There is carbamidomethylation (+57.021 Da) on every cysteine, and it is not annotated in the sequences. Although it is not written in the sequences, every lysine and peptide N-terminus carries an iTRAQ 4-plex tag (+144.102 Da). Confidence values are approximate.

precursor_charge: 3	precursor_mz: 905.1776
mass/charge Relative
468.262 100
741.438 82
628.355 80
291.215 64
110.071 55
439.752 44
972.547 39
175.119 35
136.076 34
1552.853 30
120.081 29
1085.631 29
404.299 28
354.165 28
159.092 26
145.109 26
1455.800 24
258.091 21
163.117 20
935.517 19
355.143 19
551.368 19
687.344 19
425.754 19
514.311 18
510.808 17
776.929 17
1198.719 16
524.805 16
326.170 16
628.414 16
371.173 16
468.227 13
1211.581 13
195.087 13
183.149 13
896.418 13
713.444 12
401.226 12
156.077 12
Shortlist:
* QQLNIHGLLPPCIISQELQVLR 99%
Modified residues: only the fixed ones | Molecular formula: C118[13C]3H205N34[15N]O33S | Precursor mass error: -4.5 ppm | Matched intensity: 67% | Protein match: NADP-dependent malic enzyme (Me1, P06801) | Taxon: Mus musculus | Stretches of unproven order: Q1-Q2, P11-C12, S15-E17, L18-L21
Annotation: 110.071 [immonium H]; 145.109 [cleaved tag]; 175.119 [y1]; 195.087 [internal HG]; 258.091 [internal PC]; 355.143 [internal PPC]; 371.173 [internal PCI]; 401.226 [b2]; 439.752 [b6++]; 468.227 [internal LPPC]; 468.262 [b7++]; 514.311 [b3]; 524.805 [b8++]; 628.355 [b4]; 628.414 [y5]; 713.444 [a5]; 741.438 [b5]; 776.929 [y13++]; 935.517 [b7]; 972.547 [y8]; 1085.631 [y9]; 1198.719 [y10]; 1455.800 [y12]; 1552.853 [y13]

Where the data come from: Organism of origin: Mus musculus. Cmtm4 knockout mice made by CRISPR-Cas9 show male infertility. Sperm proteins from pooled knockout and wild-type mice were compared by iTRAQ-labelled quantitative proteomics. Sample conditions: material: sperm; itraq mix: Cmtm4 knockout and wild type. Digestion: trypsin. Instrument used: Q Exactive.